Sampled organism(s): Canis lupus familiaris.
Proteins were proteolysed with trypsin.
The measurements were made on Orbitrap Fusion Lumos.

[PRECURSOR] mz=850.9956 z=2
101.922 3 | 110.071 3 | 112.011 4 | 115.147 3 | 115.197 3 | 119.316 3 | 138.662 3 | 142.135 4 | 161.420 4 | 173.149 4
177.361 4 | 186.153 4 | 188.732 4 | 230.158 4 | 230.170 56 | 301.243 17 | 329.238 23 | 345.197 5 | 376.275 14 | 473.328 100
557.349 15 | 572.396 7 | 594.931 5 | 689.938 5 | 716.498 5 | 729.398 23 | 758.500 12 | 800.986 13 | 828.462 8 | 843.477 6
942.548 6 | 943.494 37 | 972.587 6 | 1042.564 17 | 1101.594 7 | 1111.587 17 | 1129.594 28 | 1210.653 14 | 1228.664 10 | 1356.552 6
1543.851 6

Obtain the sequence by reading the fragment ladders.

In neutral form, the 2+ precursor at m/z 850.9956 has a mass of 1699.977 Da.

y ions read from the C-terminal end; the starting point is water plus a proton (19.018):
y1 376.275: +357.257 = K(+229.16)
y2 473.328: +97.053 = P
y3 572.396: +99.068 = V
y5 758.500: +186.104 = maybe S + V; order not shown
y7 972.587: +214.087 = maybe D + V; order not shown
Going from the last y ion to the whole peptide (MH+): 728.40 = a gap that this step does not resolve

b ladder as read from the N-terminus, with a proton (1.007) as the base:
b1 329.238: +328.231 = V with the terminal +229.16
b(n) 557.349: +228.111 = maybe D + L/I, or E + V, or M + P; order not shown
b(n) 729.398: +172.049 = maybe D + G; order not shown
b(n) 828.462: +99.064 = V
b(n) 943.494: +115.032 = D
b(n) 1042.564: +99.070 = V
b(n) 1129.594: +87.030 = S
b(n) 1228.664: +99.070 = V
Delta (MH+ - H2O - last b): 454.31 = maybe K(+229.16) + P; order not shown

Partial sequence: [TMT6plex]-V[gap 228.111][gap 172.049]VDVSVPK[TMT6plex].

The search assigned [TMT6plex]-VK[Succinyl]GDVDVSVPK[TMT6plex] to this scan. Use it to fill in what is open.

K[Succinyl] accounts for the 228.111 gap (calc. 228.111).
GD accounts for the 172.049 gap (calc. 172.048).
The peptide's calculated mass is 1699.976 Da.

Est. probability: 0.90
Identified fragments: 230.170 = tag ion | 301.243 = a1 | 329.238 = b1 | 376.275 = y1 | 473.328 = y2 | 557.349 = b2 | 572.396 = y3 | 729.398 = b4 | 758.500 = y5 | 828.462 = b5 | 943.494 = b6 | 972.587 = y7 | 1042.564 = b7 | 1101.594 = a8 | 1111.587 = b8-H2O | 1129.594 = b8 | 1210.653 = b9-H2O | 1228.664 = b9